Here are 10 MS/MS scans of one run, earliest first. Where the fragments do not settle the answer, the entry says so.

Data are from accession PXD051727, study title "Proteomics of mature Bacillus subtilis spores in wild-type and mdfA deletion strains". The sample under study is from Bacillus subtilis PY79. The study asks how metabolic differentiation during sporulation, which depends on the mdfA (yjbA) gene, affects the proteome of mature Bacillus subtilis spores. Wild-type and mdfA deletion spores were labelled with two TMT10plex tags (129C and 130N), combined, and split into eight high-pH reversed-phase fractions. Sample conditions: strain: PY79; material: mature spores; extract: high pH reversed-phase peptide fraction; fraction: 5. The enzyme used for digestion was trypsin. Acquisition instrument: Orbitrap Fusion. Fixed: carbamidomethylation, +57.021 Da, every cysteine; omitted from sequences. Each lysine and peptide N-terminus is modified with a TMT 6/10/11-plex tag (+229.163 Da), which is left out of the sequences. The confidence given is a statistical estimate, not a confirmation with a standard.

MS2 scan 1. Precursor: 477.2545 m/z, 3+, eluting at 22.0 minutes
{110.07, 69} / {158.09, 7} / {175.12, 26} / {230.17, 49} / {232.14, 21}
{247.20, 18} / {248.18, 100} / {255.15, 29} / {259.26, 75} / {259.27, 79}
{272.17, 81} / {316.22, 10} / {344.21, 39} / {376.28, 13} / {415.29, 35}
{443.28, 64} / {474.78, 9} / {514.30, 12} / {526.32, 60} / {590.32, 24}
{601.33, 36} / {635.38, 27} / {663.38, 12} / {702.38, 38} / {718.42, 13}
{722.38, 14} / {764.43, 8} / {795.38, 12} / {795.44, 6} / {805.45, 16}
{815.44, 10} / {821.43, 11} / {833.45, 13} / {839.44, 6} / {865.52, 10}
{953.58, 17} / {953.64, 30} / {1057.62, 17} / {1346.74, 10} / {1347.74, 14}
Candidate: NVM(ox)HTSLEPR selected as M+1
Reliability: 99%
Bonds covered: 8 of 9 | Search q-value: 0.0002 | Measured neutral mass: 1428.742 Da (M+1 peak)
Peaks accounted for:
- 272.17: y2
- 110.07: immonium H
- 443.28: b2
- 526.32: b3-CH4SO
- 230.17: cleaved tag
- 344.21: b1
- 702.38: y6
- 601.33: y5
- 415.29: a2
- 255.15: y2-NH3
- 175.12: y1
- 590.32: b3
- 663.38: b4-CH4SO
- 514.30: y4
- 821.43: y7-H2O
- 316.22: a1
- 764.43: b5-CH4SO
- 158.09: y1-NH3
- 839.44: y7

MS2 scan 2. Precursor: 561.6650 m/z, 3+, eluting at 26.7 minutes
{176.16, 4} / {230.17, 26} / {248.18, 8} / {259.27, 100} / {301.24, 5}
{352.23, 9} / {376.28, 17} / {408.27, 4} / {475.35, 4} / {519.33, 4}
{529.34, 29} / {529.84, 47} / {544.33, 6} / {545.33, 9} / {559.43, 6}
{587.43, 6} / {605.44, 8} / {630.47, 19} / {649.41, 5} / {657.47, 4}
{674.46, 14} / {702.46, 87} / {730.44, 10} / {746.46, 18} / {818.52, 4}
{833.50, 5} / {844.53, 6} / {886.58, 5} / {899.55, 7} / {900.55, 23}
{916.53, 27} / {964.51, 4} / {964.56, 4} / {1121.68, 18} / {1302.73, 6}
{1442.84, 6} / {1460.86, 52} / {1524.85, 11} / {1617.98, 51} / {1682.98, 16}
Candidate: KDM(ox)SPSSVK selected as M+1
Reliability: 99%
Bonds covered: 7 of 8 | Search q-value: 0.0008 | Measured neutral mass: 1681.973 Da (M+1 peak)
Peaks accounted for:
- 702.46: b2
- 916.53: y7-CH4SO
- 230.17: cleaved tag
- 746.46: y5
- 376.28: y1
- 674.46: a2
- 559.43: a1
- 587.43: b1
- 649.41: y4
- 833.50: y6
- 475.35: y2

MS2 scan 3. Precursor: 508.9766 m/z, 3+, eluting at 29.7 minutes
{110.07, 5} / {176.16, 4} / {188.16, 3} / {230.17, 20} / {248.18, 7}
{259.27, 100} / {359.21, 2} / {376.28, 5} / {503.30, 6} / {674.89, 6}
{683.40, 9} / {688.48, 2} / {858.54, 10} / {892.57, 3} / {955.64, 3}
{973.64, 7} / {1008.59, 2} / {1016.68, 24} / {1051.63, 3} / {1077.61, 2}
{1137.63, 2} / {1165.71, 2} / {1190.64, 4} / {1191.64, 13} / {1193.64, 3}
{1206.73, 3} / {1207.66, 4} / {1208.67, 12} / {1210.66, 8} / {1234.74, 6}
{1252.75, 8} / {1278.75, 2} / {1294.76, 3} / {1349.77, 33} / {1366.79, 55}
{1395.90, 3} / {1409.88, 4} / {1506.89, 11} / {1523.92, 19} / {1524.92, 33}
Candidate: no confident match
Measured neutral mass: 1523.908 Da

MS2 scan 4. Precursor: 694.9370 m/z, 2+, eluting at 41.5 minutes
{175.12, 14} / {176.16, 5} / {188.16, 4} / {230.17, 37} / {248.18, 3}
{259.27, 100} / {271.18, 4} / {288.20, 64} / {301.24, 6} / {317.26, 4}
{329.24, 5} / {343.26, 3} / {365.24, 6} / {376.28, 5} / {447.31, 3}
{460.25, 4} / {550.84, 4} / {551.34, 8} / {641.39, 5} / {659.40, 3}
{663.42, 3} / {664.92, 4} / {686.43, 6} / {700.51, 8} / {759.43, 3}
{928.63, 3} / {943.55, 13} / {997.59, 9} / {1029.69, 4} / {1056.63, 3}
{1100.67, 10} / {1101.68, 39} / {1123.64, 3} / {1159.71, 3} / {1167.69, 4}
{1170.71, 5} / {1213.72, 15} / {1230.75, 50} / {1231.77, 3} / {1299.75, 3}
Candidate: LKVEGDLR selected as M+1
Reliability: 99%
Bonds covered: 5 of 7 | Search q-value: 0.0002 | Measured neutral mass: 1387.859 Da (M+1 peak)
Peaks accounted for:
- 288.20: y2
- 1101.68: b6+i
- 230.17: cleaved tag
- 175.12: y1
- 1100.67: b6
- 700.51: b2
- 551.34: b6²⁺+i
- 271.18: y2-NH3
- 550.84: b6²⁺
- 460.25: y4
- 343.26: b1
- 928.63: b4

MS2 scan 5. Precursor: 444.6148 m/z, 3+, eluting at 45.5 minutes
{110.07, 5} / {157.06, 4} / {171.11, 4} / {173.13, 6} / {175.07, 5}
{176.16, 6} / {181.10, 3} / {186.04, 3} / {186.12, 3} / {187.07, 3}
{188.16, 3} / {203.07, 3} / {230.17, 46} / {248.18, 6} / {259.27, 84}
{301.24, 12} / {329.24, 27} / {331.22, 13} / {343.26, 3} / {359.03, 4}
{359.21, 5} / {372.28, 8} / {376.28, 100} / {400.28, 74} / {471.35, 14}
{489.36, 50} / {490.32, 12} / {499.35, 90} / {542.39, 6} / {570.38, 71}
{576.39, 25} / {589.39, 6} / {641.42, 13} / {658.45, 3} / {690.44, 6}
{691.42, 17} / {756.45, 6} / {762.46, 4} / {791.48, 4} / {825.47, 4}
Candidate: VAVAAN(deam)SLK
Reliability: 99%
Bonds covered: 8 of 8 | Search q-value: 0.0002 | Measured neutral mass: 1330.823 Da
Peaks accounted for:
- 376.28: y1
- 499.35: b3
- 400.28: b2
- 570.38: b4
- 489.36: y2
- 230.17: cleaved tag
- 329.24: b1
- 576.39: y3
- 691.42: y4
- 471.35: a3
- 641.42: b5
- 301.24: a1
- 372.28: a2
- 756.45: b6
- 542.39: a4
- 175.07: int. N(deam)S-CO
- 171.11: int. AV
- 825.47: b7-H2O
- 762.46: y5
- 187.07: int. AN(deam)
- 203.07: int. N(deam)S

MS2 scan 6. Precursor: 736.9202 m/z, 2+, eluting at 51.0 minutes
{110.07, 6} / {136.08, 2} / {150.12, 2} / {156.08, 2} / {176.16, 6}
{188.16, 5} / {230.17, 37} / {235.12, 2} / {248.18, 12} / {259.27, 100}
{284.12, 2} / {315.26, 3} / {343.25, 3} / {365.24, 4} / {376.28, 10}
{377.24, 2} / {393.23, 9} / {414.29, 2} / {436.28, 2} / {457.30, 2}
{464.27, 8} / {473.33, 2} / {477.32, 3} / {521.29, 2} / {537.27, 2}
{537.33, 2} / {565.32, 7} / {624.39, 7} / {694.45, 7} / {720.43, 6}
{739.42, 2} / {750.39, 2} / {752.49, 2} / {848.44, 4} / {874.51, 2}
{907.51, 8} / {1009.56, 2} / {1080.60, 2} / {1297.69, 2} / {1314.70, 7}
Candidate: YATPADFTK selected as M+1
Reliability: 99%
Bonds covered: 7 of 8 | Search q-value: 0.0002 | Measured neutral mass: 1471.826 Da (M+1 peak)
Peaks accounted for:
- 230.17: cleaved tag
- 376.28: y1
- 393.23: b1
- 464.27: b2
- 907.51: y6
- 624.39: y3
- 565.32: b3
- 848.44: b6
- 365.24: a1
- 477.32: y2
- 136.08: immonium Y
- 436.28: a2
- 537.33: a3
- 739.42: y4
- 284.12: int. PAD

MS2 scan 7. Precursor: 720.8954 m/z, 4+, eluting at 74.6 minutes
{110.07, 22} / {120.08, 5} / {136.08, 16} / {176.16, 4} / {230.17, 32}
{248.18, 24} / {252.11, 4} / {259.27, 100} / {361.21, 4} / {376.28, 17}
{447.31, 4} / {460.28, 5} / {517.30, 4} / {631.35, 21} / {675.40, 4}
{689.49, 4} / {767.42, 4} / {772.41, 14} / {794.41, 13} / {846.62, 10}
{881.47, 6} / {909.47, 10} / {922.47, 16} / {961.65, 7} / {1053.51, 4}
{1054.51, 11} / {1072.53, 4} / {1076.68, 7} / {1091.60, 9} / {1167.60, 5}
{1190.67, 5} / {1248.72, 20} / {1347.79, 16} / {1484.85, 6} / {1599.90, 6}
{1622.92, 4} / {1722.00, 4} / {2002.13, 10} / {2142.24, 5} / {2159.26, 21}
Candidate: MVGNYQMLLNHVGDDDLKK selected as M+3
Reliability: 80%
Competing matches: MVGNYQMLLN(deam)HVGDDDLKK selected as M+2 [20%]
The 1 Da shift has two readings: isotope or deamidation.
Measured neutral mass: 2879.552 Da (M+3 peak)
Peaks accounted for for the first candidate:
- 230.17: cleaved tag
- 110.07: immonium H
- 631.35: b4
- 1248.72: y7
- 376.28: y1
- 922.47: b6
- 136.08: immonium Y
- 1347.79: y8
- 794.41: b5
- 1054.51: b7+i
- 846.62: y3
- 961.65: y4
- 1076.68: y5
- 1484.85: y9
- 460.28: b2
- 361.21: b1
- 1053.51: b7
- 517.30: b3

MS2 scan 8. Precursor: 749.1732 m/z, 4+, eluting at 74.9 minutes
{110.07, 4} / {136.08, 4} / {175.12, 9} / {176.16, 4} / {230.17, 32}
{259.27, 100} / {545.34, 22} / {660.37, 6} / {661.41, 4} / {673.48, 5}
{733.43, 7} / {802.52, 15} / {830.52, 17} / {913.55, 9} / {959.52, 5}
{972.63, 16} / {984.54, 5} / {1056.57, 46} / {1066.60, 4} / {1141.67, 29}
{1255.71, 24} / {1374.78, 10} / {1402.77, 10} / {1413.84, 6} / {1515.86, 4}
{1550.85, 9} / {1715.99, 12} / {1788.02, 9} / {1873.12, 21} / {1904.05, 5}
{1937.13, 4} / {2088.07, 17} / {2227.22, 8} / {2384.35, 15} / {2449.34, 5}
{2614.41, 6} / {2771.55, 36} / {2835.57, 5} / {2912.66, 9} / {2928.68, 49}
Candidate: KNEM(ox)IN(deam)NFIKPGLEDLAVSR selected as M+1
Reliability: 75%
Competing matches: KNEM(ox)INN(deam)FIKPGLEDLAVSR selected as M+1 [10%]
Measured neutral mass: 2992.664 Da (M+1 peak)
Peaks accounted for for the first candidate:
- 1056.57: y10
- 230.17: cleaved tag
- 1141.67: b6-CH4SO
- 1255.71: b7-CH4SO
- 545.34: y5
- 1873.12: b10-CH4SO
- 830.52: b3
- 802.52: a3
- 2384.35: b15-CH4SO
- 1402.77: b8-CH4SO
- 1788.02: y14
- 175.12: y1
- 913.55: b4-CH4SO
- 1413.84: y11
- 660.37: y6
- 959.52: y9
- 673.48: a2
- 1515.86: b9-CH4SO
- 1937.13: b10

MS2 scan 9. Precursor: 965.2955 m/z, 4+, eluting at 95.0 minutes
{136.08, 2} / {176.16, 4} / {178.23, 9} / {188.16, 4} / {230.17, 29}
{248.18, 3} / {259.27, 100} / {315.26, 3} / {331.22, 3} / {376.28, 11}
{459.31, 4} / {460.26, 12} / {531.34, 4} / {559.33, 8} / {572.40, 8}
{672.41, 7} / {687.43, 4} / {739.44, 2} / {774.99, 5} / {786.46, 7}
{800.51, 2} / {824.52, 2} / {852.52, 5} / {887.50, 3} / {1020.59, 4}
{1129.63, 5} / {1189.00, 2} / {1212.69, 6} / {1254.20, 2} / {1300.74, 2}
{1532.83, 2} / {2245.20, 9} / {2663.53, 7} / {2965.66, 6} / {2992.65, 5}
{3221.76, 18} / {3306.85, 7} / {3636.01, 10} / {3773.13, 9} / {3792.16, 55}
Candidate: TEVLNTLEGLSKEEQDKGLGYIDIM(ox)K selected as M+2
Reliability: 90%
Bonds covered: 10 of 25 | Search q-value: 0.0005 | Measured neutral mass: 3857.153 Da (M+2 peak)
Peaks accounted for:
- 230.17: cleaved tag
- 460.26: b2
- 376.28: y1
- 2245.20: b16
- 559.33: b3
- 572.40: y3-CH4SO
- 672.41: b4
- 786.46: b5
- 2663.53: y18-CH4SO
- 1129.63: b8
- 2992.65: b21
- 687.43: y4-CH4SO
- 1020.59: y7-CH4SO
- 459.31: y2-CH4SO
- 531.34: a3
- 887.50: b6
- 331.22: b1
- 136.08: immonium Y
- 800.51: y5-CH4SO

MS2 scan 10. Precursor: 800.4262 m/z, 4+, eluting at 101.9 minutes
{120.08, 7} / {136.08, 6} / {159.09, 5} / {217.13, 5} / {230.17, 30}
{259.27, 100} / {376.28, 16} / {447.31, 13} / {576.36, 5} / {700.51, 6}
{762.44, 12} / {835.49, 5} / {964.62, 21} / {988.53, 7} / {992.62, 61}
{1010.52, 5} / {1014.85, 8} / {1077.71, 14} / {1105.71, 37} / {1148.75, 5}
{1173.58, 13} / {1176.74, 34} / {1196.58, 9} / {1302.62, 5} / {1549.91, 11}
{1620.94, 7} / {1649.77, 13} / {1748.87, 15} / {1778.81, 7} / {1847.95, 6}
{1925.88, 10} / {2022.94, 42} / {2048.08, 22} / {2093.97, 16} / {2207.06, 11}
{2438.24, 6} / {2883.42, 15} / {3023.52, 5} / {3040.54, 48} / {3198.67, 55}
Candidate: LKYELAPFEAFEEYPEWEAK + a sodium ion in place of a proton (+21.982 Da) (site open)
Reliability: 90%
Measured neutral mass: 3197.676 Da
Peaks accounted for:
- 992.62: b4
- 3198.67: precursor
- 2022.94: y14
- 1105.71: b5
- 1176.74: b6
- 230.17: cleaved tag
- 2048.08: b13
- 964.62: a4
- 2093.97: y15
- 376.28: y1
- 1077.71: a5
- 447.31: y2
- 1649.77: y11
- 762.44: y4
- 1549.91: b9
- 2207.06: y16
- 1925.88: y13
- 988.53: y6
- 1620.94: b10
- 120.08: immonium F
- 1778.81: y12
- 136.08: immonium Y
- 700.51: b2
- 576.36: y3
- 1302.62: y8
- 1148.75: a6
- 159.09: immonium W